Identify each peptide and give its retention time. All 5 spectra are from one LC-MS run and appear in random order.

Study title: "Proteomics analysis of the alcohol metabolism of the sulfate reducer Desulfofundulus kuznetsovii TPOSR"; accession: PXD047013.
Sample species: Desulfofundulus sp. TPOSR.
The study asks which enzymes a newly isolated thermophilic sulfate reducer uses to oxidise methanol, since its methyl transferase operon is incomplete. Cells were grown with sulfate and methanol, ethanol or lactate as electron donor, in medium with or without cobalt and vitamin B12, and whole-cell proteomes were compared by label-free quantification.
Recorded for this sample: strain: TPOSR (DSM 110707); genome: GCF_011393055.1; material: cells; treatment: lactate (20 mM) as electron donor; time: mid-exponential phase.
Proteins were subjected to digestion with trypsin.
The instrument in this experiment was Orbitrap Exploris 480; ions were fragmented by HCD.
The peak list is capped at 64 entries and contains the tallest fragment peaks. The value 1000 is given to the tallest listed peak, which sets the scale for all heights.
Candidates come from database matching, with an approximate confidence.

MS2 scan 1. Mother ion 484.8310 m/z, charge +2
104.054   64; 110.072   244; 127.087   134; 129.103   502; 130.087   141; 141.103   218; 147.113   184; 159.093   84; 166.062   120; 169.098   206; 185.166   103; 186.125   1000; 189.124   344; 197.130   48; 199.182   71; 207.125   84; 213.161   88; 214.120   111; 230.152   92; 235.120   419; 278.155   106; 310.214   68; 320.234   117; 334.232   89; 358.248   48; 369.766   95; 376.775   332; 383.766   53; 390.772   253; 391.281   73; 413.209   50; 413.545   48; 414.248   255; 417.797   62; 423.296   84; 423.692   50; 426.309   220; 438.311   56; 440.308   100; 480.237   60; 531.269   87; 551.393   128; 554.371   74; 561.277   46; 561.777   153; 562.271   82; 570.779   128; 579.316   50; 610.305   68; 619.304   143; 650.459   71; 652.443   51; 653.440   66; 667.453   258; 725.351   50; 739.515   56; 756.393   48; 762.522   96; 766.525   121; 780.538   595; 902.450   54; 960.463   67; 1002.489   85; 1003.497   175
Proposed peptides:
1. TKKPVLLVA: 98%
Ion assignments:
189.124	y2
739.515	y7
230.152	b2
358.248	b3
554.371	b5
667.453	b6
334.232	b6^2+
780.538	b7
390.772	b7^2+
440.308	b8^2+
762.522	b7-H2O
310.214	internal PVL
438.311	internal KPVL
RT (min): 16.7

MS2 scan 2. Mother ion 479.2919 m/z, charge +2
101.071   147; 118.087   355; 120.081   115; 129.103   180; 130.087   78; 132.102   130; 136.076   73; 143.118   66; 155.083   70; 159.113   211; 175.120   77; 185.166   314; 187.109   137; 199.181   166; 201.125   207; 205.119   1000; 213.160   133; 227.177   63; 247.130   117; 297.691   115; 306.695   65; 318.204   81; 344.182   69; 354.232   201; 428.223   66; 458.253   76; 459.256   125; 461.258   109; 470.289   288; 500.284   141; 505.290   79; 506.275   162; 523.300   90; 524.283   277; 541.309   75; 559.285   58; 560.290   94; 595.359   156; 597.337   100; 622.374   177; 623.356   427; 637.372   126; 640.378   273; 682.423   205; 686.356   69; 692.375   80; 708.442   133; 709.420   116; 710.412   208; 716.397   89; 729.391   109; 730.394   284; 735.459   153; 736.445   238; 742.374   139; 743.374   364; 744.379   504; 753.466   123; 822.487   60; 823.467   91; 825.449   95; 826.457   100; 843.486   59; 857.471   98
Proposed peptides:
1. QGNKLVLSV: 99%
Ion assignments:
118.087	y1
205.119	y2
318.204	y3
428.223	b4
541.309	b5
640.378	b6
753.466	b7
187.109	y2-H2O
523.300	b5-H2O
524.283	b5-NH3
622.374	b6-H2O
623.356	b6-NH3
735.459	b7-H2O
736.445	b7-NH3
822.487	b8-H2O
823.467	b8-NH3
101.071	a1
470.289	precursor-H2O^2+
RT (min): 24.6

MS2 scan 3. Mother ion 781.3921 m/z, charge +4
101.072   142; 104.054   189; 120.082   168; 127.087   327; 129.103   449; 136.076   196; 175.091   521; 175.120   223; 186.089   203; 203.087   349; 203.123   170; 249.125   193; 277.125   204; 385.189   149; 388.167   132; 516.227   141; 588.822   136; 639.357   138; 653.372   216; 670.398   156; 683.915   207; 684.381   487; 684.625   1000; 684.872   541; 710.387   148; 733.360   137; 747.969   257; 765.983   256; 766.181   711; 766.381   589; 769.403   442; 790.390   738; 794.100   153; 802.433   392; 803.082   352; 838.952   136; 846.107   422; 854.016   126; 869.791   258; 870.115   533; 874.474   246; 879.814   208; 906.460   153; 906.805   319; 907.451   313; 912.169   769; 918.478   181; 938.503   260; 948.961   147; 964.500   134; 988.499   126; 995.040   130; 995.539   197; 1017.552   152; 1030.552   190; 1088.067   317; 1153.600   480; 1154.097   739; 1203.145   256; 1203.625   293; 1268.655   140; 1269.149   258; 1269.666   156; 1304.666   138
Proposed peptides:
1. AMGQQAMVMDAIQAGARDFIVKPFQQDR: 99%
Ion assignments:
175.120	y1
790.390	y6
918.478	y7
1017.552	y8
639.357	y10^2+
838.952	y14^2+
874.474	y15^2+
938.503	y16^2+
995.040	y17^2+
1030.552	y18^2+
1088.067	y19^2+
1153.600	y20^2+
769.403	y20^3+
1203.145	y21^2+
802.433	y21^3+
1268.655	y22^2+
846.107	y22^3+
869.791	y23^3+
203.087	b2
388.167	b4
516.227	b5
175.091	a2
101.072	imm(Q)
104.054	imm(M)
120.082	imm(F)
995.539	y17^2+ isotope
1154.097	y20^2+ isotope
1269.149	y22^2+ isotope
RT (min): 46.4

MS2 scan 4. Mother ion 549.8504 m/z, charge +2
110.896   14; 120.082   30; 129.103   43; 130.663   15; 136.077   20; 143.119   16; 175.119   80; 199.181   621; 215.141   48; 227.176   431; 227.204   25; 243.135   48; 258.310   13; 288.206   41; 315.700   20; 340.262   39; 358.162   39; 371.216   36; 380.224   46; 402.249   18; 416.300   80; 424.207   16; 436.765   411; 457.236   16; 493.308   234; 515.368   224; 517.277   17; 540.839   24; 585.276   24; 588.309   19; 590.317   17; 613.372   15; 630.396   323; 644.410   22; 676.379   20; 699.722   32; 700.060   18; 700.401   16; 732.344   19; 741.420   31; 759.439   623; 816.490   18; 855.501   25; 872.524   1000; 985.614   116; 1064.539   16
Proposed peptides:
1. LLLEDVKIR: 99%
Ion assignments:
175.119	y1
288.206	y2
416.300	y3
515.368	y4
630.396	y5
315.700	y5^2+
759.439	y6
380.224	y6^2+
872.524	y7
436.765	y7^2+
985.614	y8
493.308	y8^2+
227.176	b2
340.262	b3
613.372	y5-NH3
371.216	y6-H2O^2+
855.501	y7-NH3
199.181	a2
540.839	precursor-H2O^2+
215.141	internal LE-CO
243.135	internal LE
358.162	internal LED
RT (min): 40.3

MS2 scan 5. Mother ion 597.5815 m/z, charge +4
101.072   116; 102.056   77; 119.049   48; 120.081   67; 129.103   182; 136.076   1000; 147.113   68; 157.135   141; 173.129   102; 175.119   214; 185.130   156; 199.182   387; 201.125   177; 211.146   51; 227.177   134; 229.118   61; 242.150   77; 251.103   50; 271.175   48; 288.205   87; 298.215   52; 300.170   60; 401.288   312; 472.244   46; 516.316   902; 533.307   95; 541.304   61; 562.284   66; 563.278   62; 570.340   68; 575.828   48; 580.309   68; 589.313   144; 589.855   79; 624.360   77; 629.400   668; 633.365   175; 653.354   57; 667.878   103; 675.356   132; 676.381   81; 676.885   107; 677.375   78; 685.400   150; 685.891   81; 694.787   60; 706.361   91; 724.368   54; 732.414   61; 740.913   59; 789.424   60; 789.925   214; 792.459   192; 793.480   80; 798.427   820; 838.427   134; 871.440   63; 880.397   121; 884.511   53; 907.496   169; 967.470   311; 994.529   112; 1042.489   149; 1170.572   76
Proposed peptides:
1. ALLQKPREEISSQDYLDLLR: 99%
Ion assignments:
175.119	y1
288.205	y2
401.288	y3
516.316	y4
629.400	y5
792.459	y6
907.496	y7
185.130	b2
298.215	b3
533.307	b9^2+
589.855	b10^2+
633.365	b11^2+
676.885	b12^2+
740.913	b13^2+
798.427	b14^2+
271.175	y2-NH3
624.360	b11-H2O^2+
667.878	b12-H2O^2+
789.424	b14-H2O^2+
789.925	b14-NH3^2+
871.440	b15-NH3^2+
157.135	a2
173.129	internal IS-CO
199.182	internal LL-CO
201.125	internal IS
227.177	internal LL
229.118	internal LD
242.150	internal LQ
101.072	imm(Q)
102.056	imm(E)
136.076	imm(Y)
RT (min): 32.5